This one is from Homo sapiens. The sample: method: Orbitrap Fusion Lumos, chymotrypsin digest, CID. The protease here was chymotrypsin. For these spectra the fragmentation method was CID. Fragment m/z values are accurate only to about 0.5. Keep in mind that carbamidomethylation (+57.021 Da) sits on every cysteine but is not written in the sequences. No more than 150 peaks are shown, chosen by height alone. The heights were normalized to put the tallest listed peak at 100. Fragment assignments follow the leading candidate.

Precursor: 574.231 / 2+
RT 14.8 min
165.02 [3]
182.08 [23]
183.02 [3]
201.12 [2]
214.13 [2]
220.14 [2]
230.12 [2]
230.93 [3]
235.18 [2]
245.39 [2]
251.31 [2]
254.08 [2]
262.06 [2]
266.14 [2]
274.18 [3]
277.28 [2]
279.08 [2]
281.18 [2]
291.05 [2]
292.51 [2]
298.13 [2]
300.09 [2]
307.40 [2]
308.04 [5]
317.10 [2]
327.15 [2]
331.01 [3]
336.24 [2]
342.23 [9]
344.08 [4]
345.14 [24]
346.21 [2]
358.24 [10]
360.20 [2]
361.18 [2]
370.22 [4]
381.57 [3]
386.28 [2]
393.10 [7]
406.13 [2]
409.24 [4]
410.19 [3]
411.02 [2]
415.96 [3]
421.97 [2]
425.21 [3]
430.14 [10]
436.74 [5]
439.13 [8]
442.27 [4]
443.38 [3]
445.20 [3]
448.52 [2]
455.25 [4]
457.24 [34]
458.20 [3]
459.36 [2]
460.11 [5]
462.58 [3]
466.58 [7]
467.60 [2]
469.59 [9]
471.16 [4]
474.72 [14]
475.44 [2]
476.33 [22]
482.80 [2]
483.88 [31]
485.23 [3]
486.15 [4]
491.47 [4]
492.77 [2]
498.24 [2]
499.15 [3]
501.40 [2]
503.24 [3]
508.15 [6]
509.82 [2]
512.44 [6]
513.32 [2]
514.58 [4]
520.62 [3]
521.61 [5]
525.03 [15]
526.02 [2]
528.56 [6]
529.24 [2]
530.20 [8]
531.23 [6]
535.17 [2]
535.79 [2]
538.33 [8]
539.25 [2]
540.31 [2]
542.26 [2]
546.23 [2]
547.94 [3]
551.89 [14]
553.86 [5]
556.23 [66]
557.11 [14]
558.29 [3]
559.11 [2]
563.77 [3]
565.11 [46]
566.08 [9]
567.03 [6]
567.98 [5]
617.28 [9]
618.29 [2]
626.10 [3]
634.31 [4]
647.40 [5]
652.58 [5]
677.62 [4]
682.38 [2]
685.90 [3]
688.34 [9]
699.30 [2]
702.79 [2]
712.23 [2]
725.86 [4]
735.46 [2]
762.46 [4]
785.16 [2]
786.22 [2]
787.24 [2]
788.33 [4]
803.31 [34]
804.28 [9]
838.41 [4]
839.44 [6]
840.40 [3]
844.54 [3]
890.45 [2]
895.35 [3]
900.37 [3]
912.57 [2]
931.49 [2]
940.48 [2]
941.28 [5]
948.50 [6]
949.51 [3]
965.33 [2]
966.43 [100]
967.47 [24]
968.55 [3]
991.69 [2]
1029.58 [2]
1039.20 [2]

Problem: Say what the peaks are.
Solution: 182.08 (y1) | 345.14 (y2) | 460.11 (y3) | 617.28 (b5) | 688.34 (b6) | 803.31 (b7) | 966.43 (b8) | 483.88 (b8(2+)) | 471.16 (b4-NH3) | 565.11 (prec-H2O(2+)) | 618.29 (b5 13C) | 804.28 (b7 13C) | 967.47 (b8 13C)

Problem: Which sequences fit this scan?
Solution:
1) RSEDEADYY [99%]

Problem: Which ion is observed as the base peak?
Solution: You are looking at b8 at m/z 966.43, which corresponds to the first 8 residues (RSEDEADY), charge 1+.

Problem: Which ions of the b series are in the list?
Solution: b5, b6, b7 and b8.